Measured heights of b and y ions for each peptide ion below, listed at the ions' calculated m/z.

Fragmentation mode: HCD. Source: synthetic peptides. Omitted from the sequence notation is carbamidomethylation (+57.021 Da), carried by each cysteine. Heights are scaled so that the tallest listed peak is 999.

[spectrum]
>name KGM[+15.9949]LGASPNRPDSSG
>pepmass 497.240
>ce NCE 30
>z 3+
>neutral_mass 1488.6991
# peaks
#1 916.412, 37 (y9)
#2 829.380, 397 (y8)
#3 732.327, 160 (y7)
#4 707.841, 252 (b14(2+))
#5 664.325, 999 (b13(2+))
#6 661.334, 296 (b7)
#7 620.809, 340 (b12(2+))
#8 574.302, 461 (b6)
#9 514.769, 153 (b10(2+))
#10 503.265, 144 (b5)
#11 462.183, 75 (y5)
#12 458.710, 65 (y9(2+))
#13 446.243, 48 (b4)
#14 415.194, 571 (y8(2+))
#15 333.159, 35 (b3)
#16 331.171, 121 (b7(2+))
#17 287.655, 25 (b6(2+))
#18 252.136, 147 (b5(2+))
#19 250.103, 34 (y3)
#20 186.124, 26 (b2)
#21 167.083, 38 (b3(2+))
#22 163.071, 350 (y2)

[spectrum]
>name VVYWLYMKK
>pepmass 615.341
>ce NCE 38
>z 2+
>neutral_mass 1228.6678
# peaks
#1 1031.538, 557 (y7)
#2 868.475, 417 (y6)
#3 682.396, 560 (y5)
#4 569.312, 444 (y4)
#5 406.248, 390 (y3)
#6 275.208, 535 (y2)
#7 199.144, 527 (b2)
#8 147.113, 999 (y1)

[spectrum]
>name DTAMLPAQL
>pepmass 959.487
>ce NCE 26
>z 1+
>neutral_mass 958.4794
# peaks
#1 828.392, 59 (b8)
#2 700.333, 25 (b7)
#3 672.375, 10 (y6)
#4 629.296, 14 (b6)
#5 541.334, 110 (y5)
#6 532.244, 158 (b5)
#7 428.250, 999 (y4)
#8 419.159, 191 (b4)
#9 331.198, 23 (y3)
#10 288.119, 93 (b3)
#11 260.160, 86 (y2)

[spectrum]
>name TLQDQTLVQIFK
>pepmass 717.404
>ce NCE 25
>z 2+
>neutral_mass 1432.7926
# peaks
#1 1219.668, 556 (y10)
#2 1091.609, 703 (y9)
#3 747.476, 203 (y6)
#4 666.880, 102 (y11(2+))
#5 634.392, 295 (y5)
#6 610.338, 999 (y10(2+))
#7 586.283, 203 (b5)
#8 535.324, 426 (y4)
#9 458.225, 152 (b4)
#10 407.265, 281 (y3)
#11 343.198, 192 (b3)
#12 294.181, 423 (y2)
#13 215.139, 604 (b2)
#14 147.113, 315 (y1)

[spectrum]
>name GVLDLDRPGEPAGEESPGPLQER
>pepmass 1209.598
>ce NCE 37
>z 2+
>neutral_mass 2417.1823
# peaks
#1 1776.840, 57 (b18)
#2 1649.777, 417 (y16)
#3 1622.766, 110 (b16)
#4 1552.724, 72 (y15)
#5 1535.734, 162 (b15)
#6 1495.702, 27 (y14)
#7 1406.691, 81 (b14)
#8 1366.660, 616 (y13)
#9 1277.648, 40 (b13)
#10 1269.607, 38 (y12)
#11 1220.627, 30 (b12)
#12 1198.570, 130 (y11)
#13 1141.548, 43 (y10)
#14 1075.011, 43 (y20(2+))
#15 1052.537, 395 (b10)
#16 1017.498, 644 (y19(2+))
#17 1012.506, 201 (y9)
#18 960.956, 41 (y18(2+))
#19 903.442, 999 (y17(2+))
#20 888.924, 51 (b18(2+))
#21 883.463, 512 (y8)
#22 825.392, 33 (y16(2+))
#23 796.431, 342 (y7)
#24 769.420, 309 (b7)
#25 699.378, 72 (y6)
#26 642.357, 74 (y5)
#27 639.328, 44 (b13(2+))
#28 613.319, 40 (b6)
#29 498.292, 45 (b5)
#30 432.220, 73 (y3)
#31 385.208, 194 (b4)
#32 304.162, 74 (y2)
#33 270.181, 54 (b3)
#34 175.119, 499 (y1)
#35 157.097, 152 (b2)

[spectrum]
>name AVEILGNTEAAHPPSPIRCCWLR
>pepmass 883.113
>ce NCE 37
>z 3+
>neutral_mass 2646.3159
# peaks
#1 1441.719, 130 (y11)
#2 1174.591, 207 (y20(2+))
#3 1118.049, 465 (y19(2+))
#4 1061.507, 999 (y18(2+))
#5 1032.996, 173 (y17(2+))
#6 860.930, 425 (y14(2+))
#7 825.411, 109 (y13(2+))
#8 789.893, 126 (y12(2+))
#9 721.363, 883 (y11(2+))
#10 672.837, 165 (y10(2+))
#11 413.239, 140 (b4)
#12 300.155, 774 (b3)
#13 175.119, 603 (y1)
#14 171.113, 877 (b2)

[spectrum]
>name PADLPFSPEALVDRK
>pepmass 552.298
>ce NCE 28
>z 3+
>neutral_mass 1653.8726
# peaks
#1 1258.679, 25 (y11)
#2 1161.626, 24 (y10)
#3 1138.578, 10 (b11)
#4 1025.494, 41 (b10)
#5 1014.558, 71 (y9)
#6 954.457, 47 (b9)
#7 927.526, 254 (y8)
#8 830.473, 90 (y7)
#9 779.417, 195 (y14(2+))
#10 754.891, 8 (b14(2+))
#11 743.899, 272 (y13(2+))
#12 728.361, 155 (b7)
#13 701.430, 235 (y6)
#14 686.385, 177 (y12(2+))
#15 641.329, 127 (b6)
#16 629.843, 999 (y11(2+))
#17 581.317, 36 (y10(2+))
#18 517.309, 232 (y4)
#19 507.783, 190 (y9(2+))
#20 494.261, 101 (b5)
#21 464.267, 746 (y8(2+))
#22 418.241, 89 (y3)
#23 415.740, 11 (y7(2+))
#24 397.208, 280 (b4)
#25 351.219, 77 (y6(2+))
#26 315.700, 41 (y5(2+))
#27 303.214, 112 (y2)
#28 284.124, 337 (b3)
#29 259.158, 14 (y4(2+))
#30 169.097, 142 (b2)
#31 152.111, 20 (y2(2+))
#32 147.113, 24 (y1)